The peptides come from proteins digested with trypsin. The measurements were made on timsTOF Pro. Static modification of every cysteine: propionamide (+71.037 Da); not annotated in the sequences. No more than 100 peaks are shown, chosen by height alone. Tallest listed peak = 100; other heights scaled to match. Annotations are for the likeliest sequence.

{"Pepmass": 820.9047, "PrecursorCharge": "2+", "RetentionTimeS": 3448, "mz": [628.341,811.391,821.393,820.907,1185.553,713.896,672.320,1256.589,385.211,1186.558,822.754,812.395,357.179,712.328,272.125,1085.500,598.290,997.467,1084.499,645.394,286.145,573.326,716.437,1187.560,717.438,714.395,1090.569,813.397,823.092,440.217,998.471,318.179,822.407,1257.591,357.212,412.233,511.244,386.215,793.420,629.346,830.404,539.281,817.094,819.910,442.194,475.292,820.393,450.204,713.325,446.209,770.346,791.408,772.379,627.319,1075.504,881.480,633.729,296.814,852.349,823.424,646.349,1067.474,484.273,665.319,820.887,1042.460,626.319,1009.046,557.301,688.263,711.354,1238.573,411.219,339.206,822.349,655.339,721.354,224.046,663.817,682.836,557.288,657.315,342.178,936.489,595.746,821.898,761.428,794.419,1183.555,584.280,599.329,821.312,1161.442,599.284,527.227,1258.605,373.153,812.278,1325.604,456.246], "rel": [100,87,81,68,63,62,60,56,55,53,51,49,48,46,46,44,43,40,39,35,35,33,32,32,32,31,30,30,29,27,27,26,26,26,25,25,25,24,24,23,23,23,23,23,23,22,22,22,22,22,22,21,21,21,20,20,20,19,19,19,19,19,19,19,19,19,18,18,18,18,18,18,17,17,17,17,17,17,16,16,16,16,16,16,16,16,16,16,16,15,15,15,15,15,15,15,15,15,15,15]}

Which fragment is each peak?
mz,ion
811.391,y_7
1185.553,y_10
1256.589,y_11
385.211,b_4
1186.558,y_10+i
812.395,y_7+i
357.179,internal DGLA
712.328,y_6
272.125,b_3
1085.500,y_9+i
598.290,y_5
997.467,y_8
1084.499,y_9
1187.560,y_10+2i
813.397,y_7+2i
998.471,y_8+i
1257.591,y_11+i
357.212,a_4
511.244,y_4
386.215,b_4+i
830.404,b_8
539.281,b_6-18
713.325,y_6+i
1067.474,y_9-17
626.319,b_7-18
1238.573,y_11-18
557.288,b_6
584.280,y_10-18^2
1258.605,y_11+2i
456.246,b_5

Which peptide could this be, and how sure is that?
  VDGLATSWVNSSNYK: 99%

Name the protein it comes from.
CLIP-associating protein 1 (CLASP1, Q7Z460), residues 51 to 65.

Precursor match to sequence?
A theoretical m/z of 820.8994 puts the error at +6.5 ppm.

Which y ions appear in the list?
y4, y5, y6, y7, y8, y9, y10 and y11.